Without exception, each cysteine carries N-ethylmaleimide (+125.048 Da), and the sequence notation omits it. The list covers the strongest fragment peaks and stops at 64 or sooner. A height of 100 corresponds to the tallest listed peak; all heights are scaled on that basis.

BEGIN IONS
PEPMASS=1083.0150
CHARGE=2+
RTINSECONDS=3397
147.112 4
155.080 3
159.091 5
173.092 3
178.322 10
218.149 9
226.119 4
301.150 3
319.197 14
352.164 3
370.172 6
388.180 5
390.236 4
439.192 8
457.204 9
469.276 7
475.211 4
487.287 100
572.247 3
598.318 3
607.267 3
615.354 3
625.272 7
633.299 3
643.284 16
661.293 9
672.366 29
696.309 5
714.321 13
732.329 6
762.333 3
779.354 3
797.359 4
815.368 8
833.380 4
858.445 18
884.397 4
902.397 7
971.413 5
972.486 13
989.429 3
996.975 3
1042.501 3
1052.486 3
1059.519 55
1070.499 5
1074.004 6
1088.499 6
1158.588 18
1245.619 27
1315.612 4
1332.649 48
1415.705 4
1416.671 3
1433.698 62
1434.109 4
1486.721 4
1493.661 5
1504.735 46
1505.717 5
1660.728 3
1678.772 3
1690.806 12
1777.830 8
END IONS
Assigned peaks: 147.112 y1 +K, 218.149 y2 +A, 319.197 y3 +T, 390.236 y4 +A, 487.287 y5 +P, 672.366 y7 +GQ, 858.445 y8 +W, 972.486 y9 +N, 1059.519 y10 +S, 1158.588 y11 +V, 1245.619 y12 +S, 1332.649 y13 +S, 1433.698 y14 +T, 1504.735 y15 +A, 1690.806 y16 +W, 996.975 y20²⁺, 173.092 b2 +AT, 301.150 b4 +AG, 388.180 b5 +S, 475.211 b6 +S, 661.293 b7 +W, 732.329 b8 +A, 833.380 b9 +T, 1493.661 b15, 469.276 y5-H2O, 598.318 y6-NH3, 1042.501 y10-NH3, 1315.612 y13-NH3, 1416.671 y14-NH3, 1486.721 y15-H2O, 155.080 b2-H2O, 226.119 b3-H2O, 370.172 b5-H2O, 457.204 b6-H2O, 643.284 b7-H2O, 714.321 b8-H2O, 815.368 b9-H2O, 902.397 b10-H2O, 989.429 b11-H2O, 1088.499 b12-H2O, 1660.728 b17-H2O, 633.299 a7, 1074.004 precursor-H2O²⁺, 159.091 Imm-W
Candidate sequences: {"ATAGSSWATSSVSNWGQPATAK": "confident, 99%"}
Formula: C93H141N27O33; Theoretical neutral mass: 2164.0185 Da; Mass error: -1.4 ppm; Bond coverage: 18 of 21; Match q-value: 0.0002; Neutral mass: 2164.015 Da; Residues whose order the peaks leave open: A1-T2, A3-G4, G16-Q17

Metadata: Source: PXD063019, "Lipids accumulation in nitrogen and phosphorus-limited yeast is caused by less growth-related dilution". Species in the dataset: Yarrowia lipolytica and Rhodotorula toruloides. Experimental condition: strain: IFO0880; material: cells; method: label-free data-dependent acquisition, Orbitrap Fusion Lumos. Protease for the digest: trypsin. The spectra were recorded with HCD fragmentation.